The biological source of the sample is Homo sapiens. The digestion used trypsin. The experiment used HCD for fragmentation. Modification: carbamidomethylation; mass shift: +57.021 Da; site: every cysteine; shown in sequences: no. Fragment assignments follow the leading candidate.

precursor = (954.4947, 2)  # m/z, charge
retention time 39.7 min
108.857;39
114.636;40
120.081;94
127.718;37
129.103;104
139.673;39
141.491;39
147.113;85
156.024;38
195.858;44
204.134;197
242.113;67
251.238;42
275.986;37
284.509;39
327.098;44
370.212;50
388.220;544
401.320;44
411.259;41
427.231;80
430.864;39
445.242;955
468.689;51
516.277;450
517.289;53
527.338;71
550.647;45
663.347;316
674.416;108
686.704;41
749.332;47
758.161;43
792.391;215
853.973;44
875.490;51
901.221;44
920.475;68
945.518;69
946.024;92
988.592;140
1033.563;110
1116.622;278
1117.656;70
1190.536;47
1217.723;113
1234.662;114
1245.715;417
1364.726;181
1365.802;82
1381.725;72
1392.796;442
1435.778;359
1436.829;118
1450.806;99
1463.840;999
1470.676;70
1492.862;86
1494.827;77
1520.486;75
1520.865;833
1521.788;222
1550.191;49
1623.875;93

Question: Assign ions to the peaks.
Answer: y1 147.113 | y2 204.134 | y4 388.220 | y5 445.242 | y6 516.277 | y7 663.347 | y8 792.391 | b4 527.338 | b9 1116.622 | y1-H2O 129.103 | y4-H2O 370.212 | y5-H2O 427.231 | internal GPS 242.113 | imm. F 120.081

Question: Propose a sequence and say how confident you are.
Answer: KRELFSNLQEFAGPSGK - good

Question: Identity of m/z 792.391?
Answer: The signal at m/z 792.391 corresponds to y8, namely the last 8 residues (EFAGPSGK), charge 1+.

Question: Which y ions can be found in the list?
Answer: y1, y2, y4, y5, y6, y7 and y8.

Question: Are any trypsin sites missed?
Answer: Uncut after K1 and R2; total 2.

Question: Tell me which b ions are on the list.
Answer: b4 and b9.